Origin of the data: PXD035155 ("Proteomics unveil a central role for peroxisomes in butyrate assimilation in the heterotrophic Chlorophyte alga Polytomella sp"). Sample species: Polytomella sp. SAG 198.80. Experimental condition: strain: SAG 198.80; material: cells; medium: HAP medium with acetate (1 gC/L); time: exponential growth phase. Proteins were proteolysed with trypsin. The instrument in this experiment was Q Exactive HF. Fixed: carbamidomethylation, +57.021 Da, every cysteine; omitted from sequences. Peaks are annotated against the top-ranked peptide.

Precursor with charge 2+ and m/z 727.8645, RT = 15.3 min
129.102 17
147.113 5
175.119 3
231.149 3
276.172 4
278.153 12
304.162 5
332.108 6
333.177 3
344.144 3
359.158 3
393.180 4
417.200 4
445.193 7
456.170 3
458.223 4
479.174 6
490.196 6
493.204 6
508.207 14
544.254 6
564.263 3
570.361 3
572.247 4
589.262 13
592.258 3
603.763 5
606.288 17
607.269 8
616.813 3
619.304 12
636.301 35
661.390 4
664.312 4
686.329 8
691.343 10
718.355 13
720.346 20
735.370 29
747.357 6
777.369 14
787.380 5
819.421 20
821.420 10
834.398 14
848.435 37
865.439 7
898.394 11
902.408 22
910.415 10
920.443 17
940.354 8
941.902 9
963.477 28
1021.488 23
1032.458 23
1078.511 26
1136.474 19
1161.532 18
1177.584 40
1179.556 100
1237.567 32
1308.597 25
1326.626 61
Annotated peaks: 147.113 is y1 +K, 278.153 is y2 +M, 393.180 is y3 +D, 508.207 is y4 +D, 636.301 is y5 +K, 735.370 is y6 +V, 963.477 is y8 +DI, 1078.511 is y9 +D, 1179.556 is y10 +T, 1326.626 is y11 +F, 276.172 is b2 +KF, 607.269 is b5 +TDD, 720.346 is b6 +I, 819.421 is b7 +V, 1177.584 is b10 +KDD, 1308.597 is b11 +M, 129.102 is y1-H2O, 490.196 is y4-H2O, 1161.532 is y10-H2O, 589.262 is b5-H2O, 332.108 is int. TDD, 344.144 is int. DDI, 359.158 is int. KDD, 445.193 is int. TDDI, 458.223 is int. VKDD, 479.174 is int. FTDD
Leading candidate: KFTDDIVKDDMK
Est. probability: 0.99
Also possible: n/a
Share of listed intensity explained: 57%
Backbone bonds with an ion: 11 of 11
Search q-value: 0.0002
From protein: Heat shock protein 70 (PPAR00522_LOCUS20718, A0A7S0YS78)
Position in protein: 78-89
Neutral mass: 1453.714 Da
Stretches of unproven order: none